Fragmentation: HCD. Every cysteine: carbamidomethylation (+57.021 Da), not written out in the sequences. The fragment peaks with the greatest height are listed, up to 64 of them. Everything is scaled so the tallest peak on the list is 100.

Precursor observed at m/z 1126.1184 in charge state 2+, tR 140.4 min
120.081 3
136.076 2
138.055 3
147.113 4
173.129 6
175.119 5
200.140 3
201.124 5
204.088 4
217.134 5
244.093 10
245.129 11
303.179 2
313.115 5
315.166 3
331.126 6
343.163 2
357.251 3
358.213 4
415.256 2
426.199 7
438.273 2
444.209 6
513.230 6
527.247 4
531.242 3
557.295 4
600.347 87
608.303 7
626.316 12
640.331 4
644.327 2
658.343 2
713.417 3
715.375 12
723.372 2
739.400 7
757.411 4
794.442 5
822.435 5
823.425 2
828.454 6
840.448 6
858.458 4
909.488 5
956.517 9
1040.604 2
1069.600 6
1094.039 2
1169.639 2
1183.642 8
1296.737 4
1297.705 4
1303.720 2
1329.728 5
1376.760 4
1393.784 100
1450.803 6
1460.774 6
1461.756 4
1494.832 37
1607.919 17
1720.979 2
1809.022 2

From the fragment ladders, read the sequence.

For precursor m/z 1126.1184 and charge 2+: neutral mass 2250.222 Da.

y ions, from the C-terminus, starting at water plus a proton (19.018):
y1 175.119: +156.101 = R
y2 303.179: +128.060 = Q
y? 600.347: +297.168 = residues not identified by this step
y? 715.375: +115.028 = D
y? 828.454: +113.079 = L/I
y? 956.517: +128.063 = Q
y? 1069.600: +113.083 = L/I
y? 1183.642: +114.042 = N
y? 1296.737: +113.095 = L/I
y? 1393.784: +97.047 = P
y? 1494.832: +101.048 = T
y? 1607.919: +113.087 = L/I
Subtracting the last y ion from MH+: 643.31 = residues not identified by this step

b ions read from the N-terminal end; the starting point is a proton (1.007):
b2 201.124: +200.117 = a mass that would fit L/I + S, or T + V
b3 315.166: +114.042 = N
b4 444.209: +129.043 = tentatively E
b5 531.242: +87.033 = S
b6 644.327: +113.085 = L/I
b7 757.411: +113.084 = L/I
b8 858.458: +101.047 = T

Sequence with mass gaps: {200.117}N{129.043}SLLTPLNLQLD{297.168}QR. L = Leu or Ile.

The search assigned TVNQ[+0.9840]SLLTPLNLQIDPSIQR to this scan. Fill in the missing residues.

TV weighs 200.116, for the gap of 200.117.
Q[+0.9840] weighs 129.043, for the gap of 129.043.
PSI weighs 297.169, for the gap of 297.168.
The peptide's calculated mass is 2250.222 Da.

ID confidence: probable
Runners-up: TVN[+0.9840]QSLLTPLNLQIDPSIQR (outside chance)
Labelled peaks for the leading candidate: 175.119 y_1+ +R; 303.179 y_2+ +Q; 600.347 y_5+ +PSI; 715.375 y_6+ +D; 828.454 y_7+ +I; 956.517 y_8+ +Q; 1069.600 y_9+ +L; 1183.642 y_10+ +N; 1296.737 y_11+ +L; 1393.784 y_12+ +P; 1494.832 y_13+ +T; 1607.919 y_14+ +L; 201.124 b_2+ +TV; 315.166 b_3+ +N; 444.209 b_4+ +Q[+0.9840]; 531.242 b_5+ +S; 644.327 b_6+ +L; 757.411 b_7+ +L; 858.458 b_8+ +T; 1376.760 y_12-NH3+; 426.199 b_4-H2O+; 513.230 b_5-H2O+; 626.316 b_6-H2O+; 739.400 b_7-H2O+; 840.448 b_8-H2O+; 173.129 a_2+; 244.093 int. NQ[+0.9840]; 313.115 int. NQ[+0.9840]S-H2O; 331.126 int. NQ[+0.9840]S; 343.163 int. VNQ[+0.9840]; 415.256 int. SLLT; 438.273 int. PLNL